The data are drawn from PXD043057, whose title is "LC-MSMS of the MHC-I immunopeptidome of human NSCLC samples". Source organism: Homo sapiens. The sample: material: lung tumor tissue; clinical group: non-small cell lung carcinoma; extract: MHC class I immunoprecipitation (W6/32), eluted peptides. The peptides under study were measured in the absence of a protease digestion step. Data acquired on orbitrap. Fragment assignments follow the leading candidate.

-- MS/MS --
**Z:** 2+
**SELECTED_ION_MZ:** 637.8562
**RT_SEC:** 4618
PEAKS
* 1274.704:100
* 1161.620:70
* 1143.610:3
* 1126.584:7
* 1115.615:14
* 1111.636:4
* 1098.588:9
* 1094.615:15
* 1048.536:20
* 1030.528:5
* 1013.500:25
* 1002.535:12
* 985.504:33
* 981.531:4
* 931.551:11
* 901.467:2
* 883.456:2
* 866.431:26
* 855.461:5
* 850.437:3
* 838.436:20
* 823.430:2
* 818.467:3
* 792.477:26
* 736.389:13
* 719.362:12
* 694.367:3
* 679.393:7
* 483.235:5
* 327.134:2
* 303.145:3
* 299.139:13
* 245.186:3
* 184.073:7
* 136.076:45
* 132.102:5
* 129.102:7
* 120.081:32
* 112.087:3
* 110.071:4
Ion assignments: 1274.704 (parent), 136.076 (Y immonium), 120.081 (F immonium), 792.477 (y6), 866.431 (b6-17), 1013.500 (b7-17), 1094.615 (y8-17), 1115.615 (a8), 299.139 (a2), 736.389 (b5), 719.362 (b5-17), 1002.535 (a7), 931.551 (y7-17), 1126.584 (b8-17), 483.235 (b3), 132.102 (y1), 1030.528 (b7), 855.461 (a6), 1111.636 (y8), 245.186 (y2), 1143.610 (b8), 112.087 (R-17 immonium), 327.134 (b2), 883.456 (b6)
Call: YYRPRFFLL
Probability: 0.99
Modified residues: none
Molecular formula: C65H91N15O12
Share of listed intensity explained: 66%
Species: Homo sapiens
Observed mass: 1273.698 Da